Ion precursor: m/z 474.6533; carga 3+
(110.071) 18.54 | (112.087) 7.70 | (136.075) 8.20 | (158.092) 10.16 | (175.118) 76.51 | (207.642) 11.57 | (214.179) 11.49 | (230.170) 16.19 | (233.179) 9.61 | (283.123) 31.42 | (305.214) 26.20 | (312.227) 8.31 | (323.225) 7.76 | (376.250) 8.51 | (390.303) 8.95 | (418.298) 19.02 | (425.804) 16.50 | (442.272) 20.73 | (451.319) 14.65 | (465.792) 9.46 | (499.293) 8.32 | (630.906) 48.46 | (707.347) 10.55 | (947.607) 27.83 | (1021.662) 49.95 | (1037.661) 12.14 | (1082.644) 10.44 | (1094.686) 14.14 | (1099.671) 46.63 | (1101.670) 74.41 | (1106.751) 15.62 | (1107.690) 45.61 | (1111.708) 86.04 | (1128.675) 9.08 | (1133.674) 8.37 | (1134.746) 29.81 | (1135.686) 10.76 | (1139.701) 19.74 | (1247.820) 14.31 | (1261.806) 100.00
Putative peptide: (tmtpro)-IK(tmtpro)NGILR
Estimated probability: 0.95
Modified residues: a TMTpro tag on the N-terminus and a TMTpro tag on K2 | Formula: C52[13C]14H118N14[15N]4O15 | Intensity explained: 31% | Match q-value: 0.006 | From protein: Carnitine O-palmitoyltransferase 1, muscle isoform (Cpt1b, Q924X2) | Position in protein: 46-52
Marked peaks: 112.087 imm. R-17; 158.092 y1-17; 175.118 y1; 305.214 whole tag; 390.303 a1; 418.298 b1; 425.804 b2(2+); 947.607 b3-17; 1021.662 b4; 1106.751 a5; 1134.746 b5; 1247.820 b6

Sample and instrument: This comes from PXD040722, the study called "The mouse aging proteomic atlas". Organism(s): Mus musculus. Experimental condition: strain: C57BL/6J; genotype: wild type; mixed in run: ages 6, 15, 24 and 30 months. Protease for the digest: trypsin. Analysis was carried out on Orbitrap Fusion Lumos.